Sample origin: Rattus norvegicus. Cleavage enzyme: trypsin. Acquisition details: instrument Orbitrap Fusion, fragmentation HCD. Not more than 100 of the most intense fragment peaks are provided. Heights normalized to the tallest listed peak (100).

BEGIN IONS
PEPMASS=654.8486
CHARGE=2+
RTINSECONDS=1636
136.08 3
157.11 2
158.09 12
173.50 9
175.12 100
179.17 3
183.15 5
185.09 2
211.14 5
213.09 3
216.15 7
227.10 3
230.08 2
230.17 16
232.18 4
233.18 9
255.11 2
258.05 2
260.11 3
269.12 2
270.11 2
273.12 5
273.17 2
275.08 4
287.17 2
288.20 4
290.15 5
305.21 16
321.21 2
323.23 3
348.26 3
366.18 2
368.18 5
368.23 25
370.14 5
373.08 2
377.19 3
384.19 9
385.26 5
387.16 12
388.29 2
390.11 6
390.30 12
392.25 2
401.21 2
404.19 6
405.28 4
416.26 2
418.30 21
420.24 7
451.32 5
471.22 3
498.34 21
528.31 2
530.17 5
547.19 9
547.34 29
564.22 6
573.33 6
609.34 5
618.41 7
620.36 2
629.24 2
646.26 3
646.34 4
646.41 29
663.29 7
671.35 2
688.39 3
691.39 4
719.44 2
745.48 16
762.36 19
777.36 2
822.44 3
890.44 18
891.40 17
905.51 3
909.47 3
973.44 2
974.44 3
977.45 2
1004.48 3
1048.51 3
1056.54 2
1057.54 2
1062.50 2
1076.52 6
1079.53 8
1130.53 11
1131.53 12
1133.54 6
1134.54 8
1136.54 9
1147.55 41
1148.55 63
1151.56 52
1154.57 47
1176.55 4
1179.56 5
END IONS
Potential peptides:
1. (+304.21)-IEVVC(+57.02)NDR - 0.99
Modifications: a TMTpro tag on the N-terminus and carbamidomethylation on C5
Chemical formula: C48[13C]7H94N14[15N]2O18S
Theoretical neutral mass: 1307.6828 Da
Precursor mass error: -0.1 ppm
Intensity explained: 38%
Protein match: Ubiquitin-like protein 5 (Ubl5, A0ABK0LJN3)
Taxon: Rattus norvegicus
Observed mass: 1307.683 Da
Residues whose order the peaks leave open: none
Explained peaks: 175.12 [y(1)] | 290.15 [y(2)] | 404.19 [y(3)] | 564.22 [y(4)] | 663.29 [y(5)] | 762.36 [y(6)] | 891.40 [y(7)] | 418.30 [b(1)] | 547.34 [b(2)] | 646.41 [b(3)] | 745.48 [b(4)] | 905.51 [b(5)] | 157.11 [y(1)-18] | 158.09 [y(1)-17] | 273.12 [y(2)-17] | 387.16 [y(3)-17] | 547.19 [y(4)-17] | 646.26 [y(5)-17] | 390.30 [a(1)] | 618.41 [a(3)] | 646.34 [precursor-17^2+] | 390.11 [C(+57.02)ND internal] | 305.21 [intact tag]